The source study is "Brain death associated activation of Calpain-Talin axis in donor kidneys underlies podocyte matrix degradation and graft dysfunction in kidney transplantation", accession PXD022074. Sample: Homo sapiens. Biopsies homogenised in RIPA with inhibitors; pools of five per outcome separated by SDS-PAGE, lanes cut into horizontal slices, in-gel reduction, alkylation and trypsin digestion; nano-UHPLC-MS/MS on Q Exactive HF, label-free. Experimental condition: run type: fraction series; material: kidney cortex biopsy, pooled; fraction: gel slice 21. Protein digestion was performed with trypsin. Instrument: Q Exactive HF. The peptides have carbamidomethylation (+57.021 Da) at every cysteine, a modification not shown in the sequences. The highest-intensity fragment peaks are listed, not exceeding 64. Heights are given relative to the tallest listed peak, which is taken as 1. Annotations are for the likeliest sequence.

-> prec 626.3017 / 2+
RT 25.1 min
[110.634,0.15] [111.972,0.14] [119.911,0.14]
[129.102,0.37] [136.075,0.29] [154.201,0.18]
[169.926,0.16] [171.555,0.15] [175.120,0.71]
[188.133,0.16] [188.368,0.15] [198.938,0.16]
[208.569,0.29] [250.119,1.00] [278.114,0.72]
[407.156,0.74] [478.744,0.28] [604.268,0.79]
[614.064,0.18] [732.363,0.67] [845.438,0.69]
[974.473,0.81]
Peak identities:
- Imm-Y, 136.075
- y1, 175.120
- a2, 250.119
- b2, 278.114
- b3, 407.156
- y8-18(2+), 478.744
- y5, 604.268
- y6, 732.363
- y7, 845.438
Best match: NYEIKNEADR (99%)
Mods: none; Source protein: Actin-related protein 2/3 complex subunit 3 (ARPC3, O15145); Organism: Homo sapiens; Neutral mass: 1250.589 Da